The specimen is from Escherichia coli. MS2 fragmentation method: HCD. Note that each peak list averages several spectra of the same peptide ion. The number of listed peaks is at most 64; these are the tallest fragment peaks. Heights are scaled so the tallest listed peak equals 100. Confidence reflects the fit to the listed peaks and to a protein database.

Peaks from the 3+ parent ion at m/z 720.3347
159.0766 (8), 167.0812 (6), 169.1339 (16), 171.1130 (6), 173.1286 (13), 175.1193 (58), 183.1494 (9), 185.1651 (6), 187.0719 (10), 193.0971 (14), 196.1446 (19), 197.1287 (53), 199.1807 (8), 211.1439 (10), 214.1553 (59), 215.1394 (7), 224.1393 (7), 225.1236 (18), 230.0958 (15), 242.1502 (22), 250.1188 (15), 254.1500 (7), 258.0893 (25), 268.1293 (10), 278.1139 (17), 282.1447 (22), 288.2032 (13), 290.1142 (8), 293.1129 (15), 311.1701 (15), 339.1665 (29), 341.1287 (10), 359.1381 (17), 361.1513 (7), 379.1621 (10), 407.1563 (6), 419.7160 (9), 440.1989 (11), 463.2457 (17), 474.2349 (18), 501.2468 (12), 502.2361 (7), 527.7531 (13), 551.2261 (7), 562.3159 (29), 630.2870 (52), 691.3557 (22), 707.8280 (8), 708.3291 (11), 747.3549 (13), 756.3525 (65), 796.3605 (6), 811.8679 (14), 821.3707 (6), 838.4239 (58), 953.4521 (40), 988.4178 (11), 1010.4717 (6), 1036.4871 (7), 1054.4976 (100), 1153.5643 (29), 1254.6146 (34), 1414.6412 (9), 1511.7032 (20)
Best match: QIGGYEPC(cam)TVTDFEVC(cam)KR
Posterior probability: 0.99
Monoisotopic mass: 2157.9823 Da
Intensity explained: 74%
Backbone bonds with an ion: 12 of 17
Protein: Alpha-galactosidase (melA, P06720)
Residues: 87-104
Species: Escherichia coli
Residues whose order the peaks leave open: Q1-I2, G3-E6, C16-K17
Ions assigned: 171.1130: int. IG | 175.1193: y1 | 214.1553: a2 | 224.1393: b2-H2O | 225.1236: b2-NH3 | 230.0958: int. PC(cam)-CO | 242.1502: b2 | 258.0893: int. PC(cam) | 278.1139: int. GGY | 282.1447: b3-NH3 | 293.1129: int. YE | 339.1665: b4-NH3 | 341.1287: int. PC(cam)T-H2O | 359.1381: int. PC(cam)T | 361.1513: int. C(cam)TV | 407.1563: int. GGYE | 419.7160: y6++ | 463.2457: y3 | 501.2468: b5-H2O | 527.7531: y8++ | 562.3159: y4 | 630.2870: b6-H2O | 691.3557: y5 | 707.8280: y11++ | 708.3291: y11++ 13C | 747.3549: y12-H2O++ | 756.3525: y12++ | 811.8679: y13-H2O++ | 838.4239: y6 | 953.4521: y7 | 988.4178: b9-H2O | 1036.4871: y8-H2O | 1054.4976: y8 | 1153.5643: y9 | 1254.6146: y10 | 1414.6412: y11 | 1511.7032: y12